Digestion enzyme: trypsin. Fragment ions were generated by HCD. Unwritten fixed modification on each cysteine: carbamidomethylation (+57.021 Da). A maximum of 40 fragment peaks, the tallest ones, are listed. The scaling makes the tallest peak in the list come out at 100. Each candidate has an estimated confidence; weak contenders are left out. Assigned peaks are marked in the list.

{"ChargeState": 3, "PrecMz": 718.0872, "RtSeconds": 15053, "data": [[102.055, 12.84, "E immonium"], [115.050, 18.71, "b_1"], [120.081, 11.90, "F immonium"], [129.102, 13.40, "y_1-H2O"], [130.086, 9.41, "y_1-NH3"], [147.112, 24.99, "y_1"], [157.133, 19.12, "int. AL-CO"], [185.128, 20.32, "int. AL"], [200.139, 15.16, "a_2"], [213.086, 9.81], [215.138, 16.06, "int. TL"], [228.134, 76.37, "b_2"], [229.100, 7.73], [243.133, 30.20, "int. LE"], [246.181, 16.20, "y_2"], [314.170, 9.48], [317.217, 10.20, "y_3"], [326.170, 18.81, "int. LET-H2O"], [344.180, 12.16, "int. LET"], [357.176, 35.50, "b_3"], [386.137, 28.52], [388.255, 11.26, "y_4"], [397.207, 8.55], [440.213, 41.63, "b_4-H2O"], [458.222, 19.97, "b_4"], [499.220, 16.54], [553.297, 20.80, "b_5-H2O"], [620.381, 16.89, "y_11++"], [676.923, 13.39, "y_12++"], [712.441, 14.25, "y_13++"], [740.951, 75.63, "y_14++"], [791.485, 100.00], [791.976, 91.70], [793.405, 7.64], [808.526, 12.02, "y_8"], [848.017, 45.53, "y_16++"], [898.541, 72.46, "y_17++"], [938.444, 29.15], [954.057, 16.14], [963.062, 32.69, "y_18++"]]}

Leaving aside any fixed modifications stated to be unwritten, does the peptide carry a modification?
Yes, this peptide carries carbamylation on the N-terminus.

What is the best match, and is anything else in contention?
[+43.0058]-ALETLTGALFQRPPLIAAVK
P(correct): 0.99

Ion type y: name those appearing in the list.
y1, y2, y3, y4, y8, y11, y12, y13, y14, y16, y17 and y18.

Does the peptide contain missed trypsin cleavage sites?
None.

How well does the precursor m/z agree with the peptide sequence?
The calculated m/z equals 718.0878; accordingly, the error equals -0.8 ppm.